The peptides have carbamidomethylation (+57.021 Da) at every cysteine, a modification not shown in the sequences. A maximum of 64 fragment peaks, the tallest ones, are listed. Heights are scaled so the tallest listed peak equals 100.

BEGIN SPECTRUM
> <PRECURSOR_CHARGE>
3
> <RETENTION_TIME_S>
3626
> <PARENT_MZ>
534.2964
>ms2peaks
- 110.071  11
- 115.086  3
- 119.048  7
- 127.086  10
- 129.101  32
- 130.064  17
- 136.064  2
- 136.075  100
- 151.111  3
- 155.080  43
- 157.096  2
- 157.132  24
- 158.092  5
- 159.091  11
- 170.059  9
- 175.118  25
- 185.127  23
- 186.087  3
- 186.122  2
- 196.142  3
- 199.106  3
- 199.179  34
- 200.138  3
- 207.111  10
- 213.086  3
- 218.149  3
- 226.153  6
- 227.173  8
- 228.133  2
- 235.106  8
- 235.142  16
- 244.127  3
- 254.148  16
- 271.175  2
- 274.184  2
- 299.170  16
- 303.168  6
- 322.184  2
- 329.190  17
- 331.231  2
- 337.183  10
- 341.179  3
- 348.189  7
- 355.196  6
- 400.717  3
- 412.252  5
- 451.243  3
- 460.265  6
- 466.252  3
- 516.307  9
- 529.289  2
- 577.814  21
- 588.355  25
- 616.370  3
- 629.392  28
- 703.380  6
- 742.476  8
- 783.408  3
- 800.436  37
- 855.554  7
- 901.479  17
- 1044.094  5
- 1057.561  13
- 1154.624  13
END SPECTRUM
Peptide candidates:
1. LAYVPGVTPDKWVR	99%
Mods: none | Calculated mass: 1599.8773 Da | Precursor error: -6.2 ppm | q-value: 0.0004 | Protein match: Regulatory protein (SCO1122, Q9EX04) | Residues: 12-25 | Protein's organism: Streptomyces coelicolor | Measured neutral mass: 1599.867 Da | Stretches of unproven order: L1-A2, G6-V7
Fragment assignments: y1 175.12, y2 274.18, y3 460.27, y4 588.36, y5 703.38, y6 800.44, y6^2+ 400.72, y7 901.48, y7^2+ 451.24, y9 1057.56, y9^2+ 529.29, y10 1154.62, y10^2+ 577.81, b2 185.13, b3 348.19, y1-NH3 158.09, y6-NH3 783.41, a2 157.13, int. PG-CO 127.09, int. GV-CO 129.10, int. PG 155.08, int. GV 157.10, int. TP 199.11, int. AY-CO 207.11, int. PD 213.09, int. AY 235.11, int. DK 244.13, int. VPG 254.15, int. PDK 341.18, int. PGVT 355.20, imm(Y) 136.08, imm(W) 159.09

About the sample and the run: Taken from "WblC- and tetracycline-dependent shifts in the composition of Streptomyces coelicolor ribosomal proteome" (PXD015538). The sample under study is from Streptomyces coelicolor A3(2). The sample: strain: A3(2); material: 70S ribosome fraction; genotype: wblC deletion mutant; treatment: tetracycline; dose: 0.25 µg/ml; time: 2 h. Proteolysis was carried out with trypsin. Note that the data were acquired on Q Exactive with HCD fragmentation.